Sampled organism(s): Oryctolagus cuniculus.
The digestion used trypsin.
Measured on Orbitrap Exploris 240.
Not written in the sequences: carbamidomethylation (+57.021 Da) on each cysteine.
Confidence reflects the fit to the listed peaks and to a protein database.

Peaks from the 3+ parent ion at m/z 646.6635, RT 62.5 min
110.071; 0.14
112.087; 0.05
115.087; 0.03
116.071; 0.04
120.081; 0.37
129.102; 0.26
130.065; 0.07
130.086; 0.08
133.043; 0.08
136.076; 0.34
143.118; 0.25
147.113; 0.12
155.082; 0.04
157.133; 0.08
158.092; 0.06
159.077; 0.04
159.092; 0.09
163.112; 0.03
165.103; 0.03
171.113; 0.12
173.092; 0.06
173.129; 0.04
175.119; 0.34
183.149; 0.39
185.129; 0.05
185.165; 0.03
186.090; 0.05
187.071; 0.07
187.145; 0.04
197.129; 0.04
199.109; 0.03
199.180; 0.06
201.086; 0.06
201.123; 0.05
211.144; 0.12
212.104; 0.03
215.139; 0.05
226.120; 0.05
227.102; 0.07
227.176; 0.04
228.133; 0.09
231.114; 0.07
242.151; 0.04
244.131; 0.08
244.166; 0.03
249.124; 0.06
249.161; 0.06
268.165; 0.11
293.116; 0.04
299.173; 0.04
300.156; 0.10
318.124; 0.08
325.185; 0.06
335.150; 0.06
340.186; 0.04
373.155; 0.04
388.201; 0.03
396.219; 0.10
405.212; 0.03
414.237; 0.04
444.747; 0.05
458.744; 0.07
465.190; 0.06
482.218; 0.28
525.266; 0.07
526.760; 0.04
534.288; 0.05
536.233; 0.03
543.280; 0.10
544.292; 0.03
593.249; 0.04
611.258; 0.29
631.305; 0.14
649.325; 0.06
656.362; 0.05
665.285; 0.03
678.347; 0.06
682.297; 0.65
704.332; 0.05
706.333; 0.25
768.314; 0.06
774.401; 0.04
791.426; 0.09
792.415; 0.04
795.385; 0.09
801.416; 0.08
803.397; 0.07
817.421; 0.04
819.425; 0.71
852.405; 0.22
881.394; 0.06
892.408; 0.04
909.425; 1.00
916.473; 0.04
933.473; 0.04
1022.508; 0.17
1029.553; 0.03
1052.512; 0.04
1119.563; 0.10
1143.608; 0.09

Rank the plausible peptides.
GLDKEYLPIGGLAEFCR, probability 99%

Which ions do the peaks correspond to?
112.087 imm(R-NH3); 120.081 imm(F); 133.043 imm(C(cam)); 136.076 imm(Y); 143.118 a2; 157.133 int. LA-CO; 158.092 y1-NH3; 171.113 b2; 173.092 int. AE-CO; 175.119 y1; 183.149 int. LP-CO; 185.129 int. LA; 199.109 b4-NH3++; 201.086 int. AE; 211.144 int. LP; 228.133 int. IGG; 242.151 int. GLA; 244.131 int. DK; 268.165 int. PIG; 293.116 int. EY; 299.173 int. GGLA; 318.124 y2-NH3; 325.185 int. PIGG; 335.150 y2; 396.219 b4-H2O; 414.237 b4; 458.744 b8++; 465.190 y3-NH3; 482.218 y3; 525.266 b5-H2O; 536.233 int. DKEY; 543.280 b5; 593.249 y4-H2O; 611.258 y4; 678.347 a6; 682.297 y5; 706.333 b6; 791.426 a7; 795.385 y6; 801.416 b7-H2O; 819.425 b7; 852.405 y7; 892.408 y8-NH3; 909.425 y8; 916.473 b8; 1022.508 y9; 1029.553 b9; 1119.563 y10; 1143.608 b11

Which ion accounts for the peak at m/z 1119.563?
Ion: y10. m/z: 1119.563. Corresponds to the last 10 residues (PIGGLAEFCR), charge 1+.

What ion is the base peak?
Identity of m/z 909.425: y8 - the last 8 residues (GGLAEFCR), charge 1+.